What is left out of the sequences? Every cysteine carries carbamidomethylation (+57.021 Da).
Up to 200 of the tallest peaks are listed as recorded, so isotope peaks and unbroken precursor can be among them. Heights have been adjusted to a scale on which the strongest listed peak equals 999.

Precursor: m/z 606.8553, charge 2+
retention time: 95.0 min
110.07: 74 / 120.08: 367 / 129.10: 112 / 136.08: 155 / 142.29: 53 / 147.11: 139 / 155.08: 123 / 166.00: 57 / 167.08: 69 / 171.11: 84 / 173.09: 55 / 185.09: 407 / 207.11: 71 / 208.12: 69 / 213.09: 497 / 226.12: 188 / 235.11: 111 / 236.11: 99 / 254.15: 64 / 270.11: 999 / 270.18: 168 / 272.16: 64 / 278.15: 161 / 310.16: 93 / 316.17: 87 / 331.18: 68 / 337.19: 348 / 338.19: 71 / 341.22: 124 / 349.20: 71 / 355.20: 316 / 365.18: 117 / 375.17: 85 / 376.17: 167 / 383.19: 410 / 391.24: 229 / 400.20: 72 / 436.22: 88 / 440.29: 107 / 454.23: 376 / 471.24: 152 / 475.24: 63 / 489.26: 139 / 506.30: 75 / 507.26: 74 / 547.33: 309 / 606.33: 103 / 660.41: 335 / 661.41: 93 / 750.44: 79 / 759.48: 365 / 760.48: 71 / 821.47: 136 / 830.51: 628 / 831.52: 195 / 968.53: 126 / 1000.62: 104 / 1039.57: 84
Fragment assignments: y1 +K = 147.11 | y2 +M = 278.15 | y3 +L = 391.24 | y5 +GV = 547.33 | y6 +I = 660.41 | y7 +V = 759.48 | y8 +A = 830.51 | y10 +GL = 1000.62 | b2 +[Delta:H(2)C(2)]-AD = 213.09 | b3 +G = 270.11 | b4 +L = 383.19 | b5 +A = 454.23 | y1-H2O = 129.10 | b4-H2O = 365.18 | b5-H2O = 436.22 | a2 = 185.09 | a4 = 355.20 | int. GL = 171.11 | int. VIG = 270.18 | int. GLAV = 341.22 | y8 M+1 = 831.52
Matches:
1. [Delta:H(2)C(2)]-ADGLAVIGVLMK (highly likely)
Mods: an acetaldehyde adduct on the N-terminus
Monoisotopic mass: 1211.6948 Da
Precursor mass error: +1.0 ppm
Share of listed intensity explained: 61%
Bond coverage: 9 of 11
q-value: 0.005
Order taken from the database: A1-D2, G8-V9

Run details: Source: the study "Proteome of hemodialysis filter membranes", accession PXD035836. The sample comes from Homo sapiens. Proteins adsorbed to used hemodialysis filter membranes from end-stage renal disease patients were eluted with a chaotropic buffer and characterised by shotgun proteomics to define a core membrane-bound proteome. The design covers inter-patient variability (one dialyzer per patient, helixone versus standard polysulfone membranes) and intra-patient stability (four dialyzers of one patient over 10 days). Proteolysis was carried out with trypsin. The peptide ions were fragmented by HCD.